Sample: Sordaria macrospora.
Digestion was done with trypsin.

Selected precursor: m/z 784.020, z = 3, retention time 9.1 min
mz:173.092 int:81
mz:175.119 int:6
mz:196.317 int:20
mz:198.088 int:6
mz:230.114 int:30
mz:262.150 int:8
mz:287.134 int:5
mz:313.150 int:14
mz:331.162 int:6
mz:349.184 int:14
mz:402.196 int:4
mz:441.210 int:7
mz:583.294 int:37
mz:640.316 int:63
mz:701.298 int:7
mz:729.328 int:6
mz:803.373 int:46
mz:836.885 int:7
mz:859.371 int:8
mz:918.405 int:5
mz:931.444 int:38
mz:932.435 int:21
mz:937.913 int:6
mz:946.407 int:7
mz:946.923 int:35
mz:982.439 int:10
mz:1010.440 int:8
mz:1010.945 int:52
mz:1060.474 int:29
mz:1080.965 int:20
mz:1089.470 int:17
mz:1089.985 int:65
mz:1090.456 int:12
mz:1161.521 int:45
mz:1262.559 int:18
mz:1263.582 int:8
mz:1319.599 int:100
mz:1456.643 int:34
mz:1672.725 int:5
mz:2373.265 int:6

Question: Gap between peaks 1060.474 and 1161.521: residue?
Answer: The observed gap, 101.047, agrees with the residue mass of threonine (T), 101.048.

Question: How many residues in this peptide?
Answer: It has 24 residues.

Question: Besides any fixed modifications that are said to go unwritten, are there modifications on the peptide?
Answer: Negative.

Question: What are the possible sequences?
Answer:
  TAGTGAGYNTHGTTEGAYGPHSSR [99%]

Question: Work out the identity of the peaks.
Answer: {"y1": 175.119, "y2": 262.150, "y3": 349.184, "y5": 583.294, "y6": 640.316, "y7": 803.373, "y7++": 402.196, "y9": 931.444, "y10": 1060.474, "y11": 1161.521, "y12": 1262.559, "y13": 1319.599, "y14": 1456.643, "y18++": 946.407, "y20++": 1010.440, "y22++": 1089.470, "b2": 173.092, "b3": 230.114, "b4": 331.162, "y18-NH3++": 937.913, "y22-NH3++": 1080.965, "b4-H2O": 313.150, "b6-H2O": 441.210, "b15-H2O++": 701.298, "int. AGTG": 287.134}

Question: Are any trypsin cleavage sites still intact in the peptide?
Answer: Count: 0.

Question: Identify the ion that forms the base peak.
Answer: The m/z 1319.599 peak is y13, meaning the last 13 residues (GTTEGAYGPHSSR), charge 1+.

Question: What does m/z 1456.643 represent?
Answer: Assignment for m/z 1456.643: y14, i.e. the last 14 residues (HGTTEGAYGPHSSR), charge 1+.

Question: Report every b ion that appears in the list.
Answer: b2, b3 and b4.